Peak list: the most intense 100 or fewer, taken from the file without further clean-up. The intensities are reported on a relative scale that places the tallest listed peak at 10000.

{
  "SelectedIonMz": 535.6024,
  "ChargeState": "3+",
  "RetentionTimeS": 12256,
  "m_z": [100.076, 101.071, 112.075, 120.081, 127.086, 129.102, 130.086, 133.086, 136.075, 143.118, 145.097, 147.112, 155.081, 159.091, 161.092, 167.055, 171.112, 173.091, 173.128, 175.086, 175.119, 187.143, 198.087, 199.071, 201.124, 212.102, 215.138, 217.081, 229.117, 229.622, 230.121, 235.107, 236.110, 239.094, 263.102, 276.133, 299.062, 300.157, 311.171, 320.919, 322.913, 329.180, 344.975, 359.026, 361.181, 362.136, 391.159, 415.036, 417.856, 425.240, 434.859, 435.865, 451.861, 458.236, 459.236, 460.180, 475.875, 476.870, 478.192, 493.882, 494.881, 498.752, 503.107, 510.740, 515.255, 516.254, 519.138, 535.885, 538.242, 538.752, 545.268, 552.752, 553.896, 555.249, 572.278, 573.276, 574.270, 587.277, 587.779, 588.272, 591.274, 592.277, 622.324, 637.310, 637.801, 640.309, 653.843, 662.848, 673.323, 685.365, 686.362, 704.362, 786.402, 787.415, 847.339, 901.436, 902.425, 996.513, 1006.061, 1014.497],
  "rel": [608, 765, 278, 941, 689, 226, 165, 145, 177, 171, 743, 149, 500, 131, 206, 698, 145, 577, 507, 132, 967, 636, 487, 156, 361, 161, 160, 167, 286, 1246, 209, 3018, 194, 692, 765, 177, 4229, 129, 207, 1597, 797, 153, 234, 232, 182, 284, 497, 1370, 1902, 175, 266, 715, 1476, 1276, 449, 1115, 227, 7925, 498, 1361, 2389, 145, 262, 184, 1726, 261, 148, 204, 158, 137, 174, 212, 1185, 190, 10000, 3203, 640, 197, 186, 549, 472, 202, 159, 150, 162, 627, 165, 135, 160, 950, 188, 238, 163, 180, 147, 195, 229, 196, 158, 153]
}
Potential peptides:
#1 DFQSILDTLGGPGER (near certain)
Elemental formula: C69H109N19O25; Calculated mass: 1603.7842 Da; Bond coverage: 12 of 14; From protein: UPF0415 protein C7orf25 (C7orf25, Q9BPX7); Residues: 310-324; Observed mass: 1603.785 Da
Fragment matches: 572.278 (y6), 235.107 (a2), 515.255 (y5), 458.236 (y4), 229.622 (y4^2+), 460.180 (b4-18), 175.119 (y1), 685.365 (y7), 120.081 (imm. F), 101.071 (imm. Q), 263.102 (b2), 478.192 (b4), 391.159 (b3), 591.274 (b5), 459.236 (y4 iso1), 516.254 (y5 iso1), 704.362 (b6), 902.425 (b8-18), 230.121 (y4^2+ iso1), 311.171 (QSI-18 internal), 592.277 (b5 iso1), 996.513 (y10-18), 901.436 (y9), 236.110 (a2 iso1), 555.249 (y6-17), 686.362 (y7 iso1), 361.181 (y3), 786.402 (y8), 212.102 (GGP internal), 329.180 (QSI internal), 498.752 (y10-18^2+), 662.848 (y13-18^2+)

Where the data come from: The analysed material came from Homo sapiens. Sample details: material: colorectal tissue, microdissected cells (FFPE); clinical group: adenoma. Peptides were produced with trypsin as the protease. The fragmentation method was HCD.